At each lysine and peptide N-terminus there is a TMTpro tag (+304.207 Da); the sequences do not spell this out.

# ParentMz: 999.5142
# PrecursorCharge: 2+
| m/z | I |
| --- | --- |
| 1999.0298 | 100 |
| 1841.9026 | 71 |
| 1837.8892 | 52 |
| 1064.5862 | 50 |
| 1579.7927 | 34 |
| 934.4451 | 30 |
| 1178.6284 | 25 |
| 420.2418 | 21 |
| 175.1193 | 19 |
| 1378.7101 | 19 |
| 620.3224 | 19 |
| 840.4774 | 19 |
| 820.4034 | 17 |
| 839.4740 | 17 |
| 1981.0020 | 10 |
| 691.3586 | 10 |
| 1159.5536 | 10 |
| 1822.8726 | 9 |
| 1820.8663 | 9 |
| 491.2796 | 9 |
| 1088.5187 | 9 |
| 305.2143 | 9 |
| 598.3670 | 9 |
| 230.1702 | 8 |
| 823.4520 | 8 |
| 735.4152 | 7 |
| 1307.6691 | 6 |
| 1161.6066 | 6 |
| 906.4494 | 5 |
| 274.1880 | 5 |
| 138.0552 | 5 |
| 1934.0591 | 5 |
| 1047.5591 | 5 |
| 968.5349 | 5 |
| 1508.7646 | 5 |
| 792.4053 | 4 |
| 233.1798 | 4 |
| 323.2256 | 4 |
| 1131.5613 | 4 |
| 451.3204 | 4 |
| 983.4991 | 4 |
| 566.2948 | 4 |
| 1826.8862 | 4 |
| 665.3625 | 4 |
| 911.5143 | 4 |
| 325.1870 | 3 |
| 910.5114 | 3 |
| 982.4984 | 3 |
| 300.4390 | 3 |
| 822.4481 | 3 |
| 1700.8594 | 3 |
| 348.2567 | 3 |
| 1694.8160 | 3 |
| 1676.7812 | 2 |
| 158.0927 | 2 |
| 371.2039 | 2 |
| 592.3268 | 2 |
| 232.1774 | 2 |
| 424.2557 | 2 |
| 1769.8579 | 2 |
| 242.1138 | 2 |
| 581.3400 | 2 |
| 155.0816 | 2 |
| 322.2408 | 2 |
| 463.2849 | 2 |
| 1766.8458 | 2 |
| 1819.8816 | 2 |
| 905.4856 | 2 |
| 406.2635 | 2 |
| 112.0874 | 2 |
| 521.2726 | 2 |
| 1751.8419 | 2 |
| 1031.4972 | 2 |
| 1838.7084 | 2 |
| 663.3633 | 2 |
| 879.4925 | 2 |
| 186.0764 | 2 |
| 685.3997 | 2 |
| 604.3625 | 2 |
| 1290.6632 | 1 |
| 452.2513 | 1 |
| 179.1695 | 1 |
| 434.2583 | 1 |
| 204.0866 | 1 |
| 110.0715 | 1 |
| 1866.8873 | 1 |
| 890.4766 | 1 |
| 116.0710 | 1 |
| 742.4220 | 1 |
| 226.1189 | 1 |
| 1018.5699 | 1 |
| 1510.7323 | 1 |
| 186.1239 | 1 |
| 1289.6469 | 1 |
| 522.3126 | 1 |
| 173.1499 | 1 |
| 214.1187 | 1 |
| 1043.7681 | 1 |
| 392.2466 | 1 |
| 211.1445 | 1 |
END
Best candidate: DAEAENPGAPGSPLNVR - 0.99
Modified residues: only the fixed ones; Theoretical neutral mass: 1997.0139 Da; Precursor error: -0.0 ppm; Matched intensity: 45%; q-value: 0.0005; Organism: Homo sapiens; Order not fixed by the main ion series: P13-N15
Labelled peaks:
* 175.12 = y1
* 274.19 = y2
* 598.37 = y5
* 685.40 = y6
* 742.42 = y7
* 839.47 = y8
* 910.51 = y9
* 1064.59 = y11
* 1178.63 = y12
* 1307.67 = y13
* 1378.71 = y14
* 420.24 = b1
* 491.28 = b2
* 620.32 = b3
* 691.36 = b4
* 820.40 = b5
* 934.45 = b6
* 1031.50 = b7
* 1088.52 = b8
* 1159.55 = b9
* 158.09 = y1-NH3
* 371.20 = y3-NH3
* 581.34 = y5-NH3
* 822.45 = y8-NH3
* 1047.56 = y11-NH3
* 1161.61 = y12-NH3
* 392.25 = a1
* 463.28 = a2
* 592.33 = a3
* 663.36 = a4
* 792.41 = a5
* 906.45 = a6
* 1131.56 = a9
* 226.12 = int(PGA)
* 242.11 = int(PGS)
* 325.19 = int(PLN)
* 424.26 = int(PLNV)
* 452.25 = int(PGSPL)
* 566.29 = int(PGSPLN)
* 112.09 = imm R-NH3
* 305.21 = cleaved tag
* 911.51 = y9 isotope

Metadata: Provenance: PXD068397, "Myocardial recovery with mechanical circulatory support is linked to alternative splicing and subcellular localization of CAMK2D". Sample source (organism): Homo sapiens. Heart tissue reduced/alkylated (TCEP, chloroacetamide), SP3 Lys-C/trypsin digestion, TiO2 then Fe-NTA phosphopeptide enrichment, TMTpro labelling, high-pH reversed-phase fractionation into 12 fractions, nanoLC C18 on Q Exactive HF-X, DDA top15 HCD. Peptides were generated by digestion with trypsin. Analysis was carried out on Q Exactive HF-X. Fragment m/z values are singly charged equivalents where a charge could be assigned, and as recorded otherwise.